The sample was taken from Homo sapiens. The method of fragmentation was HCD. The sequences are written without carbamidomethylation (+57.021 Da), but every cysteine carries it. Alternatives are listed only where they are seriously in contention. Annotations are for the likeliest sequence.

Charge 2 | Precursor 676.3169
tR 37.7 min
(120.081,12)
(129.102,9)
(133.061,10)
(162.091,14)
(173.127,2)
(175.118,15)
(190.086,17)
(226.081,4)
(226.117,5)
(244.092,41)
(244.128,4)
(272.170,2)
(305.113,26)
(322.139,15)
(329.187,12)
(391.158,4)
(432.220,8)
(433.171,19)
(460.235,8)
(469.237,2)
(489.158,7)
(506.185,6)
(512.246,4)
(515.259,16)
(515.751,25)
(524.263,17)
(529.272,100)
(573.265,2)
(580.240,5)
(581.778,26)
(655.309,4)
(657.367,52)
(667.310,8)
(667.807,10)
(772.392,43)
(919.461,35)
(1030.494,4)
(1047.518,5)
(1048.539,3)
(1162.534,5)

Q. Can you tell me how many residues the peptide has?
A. It has 11 residues.

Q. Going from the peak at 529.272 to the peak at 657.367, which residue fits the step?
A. For a gap of 128.095, the match is lysine (K), with residue mass 128.095.

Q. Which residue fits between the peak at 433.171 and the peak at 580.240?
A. Peak-to-peak difference 147.069; matches phenylalanine (F), residue mass 147.068.

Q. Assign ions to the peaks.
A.
ion	m/z
y5	529.272
y6	657.367
y7	772.392
int(DQ)	244.092
y8	919.461
b2	305.113
y10++	581.778
y9-NH3++	515.751
b3	433.171
b1	190.086
y9++	524.263
y9-H2O++	515.259
y1	175.118
a1	162.091
y6++	329.187
immonium F	120.081
parent-NH3++	667.807
parent-H2O++	667.310
y4	432.220
y8++	460.235
int(DQFD)	506.185
y9	1047.518
int(PGA)	226.117
b4	580.240
y9-NH3	1030.494
int(DK)	244.128
y5-NH3	512.246
int(DQF)	391.158
y10-NH3++	573.265

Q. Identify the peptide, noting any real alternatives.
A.
* (+42.01)-FDQFDKPGAER - 99%

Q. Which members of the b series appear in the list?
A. b1, b2, b3 and b4.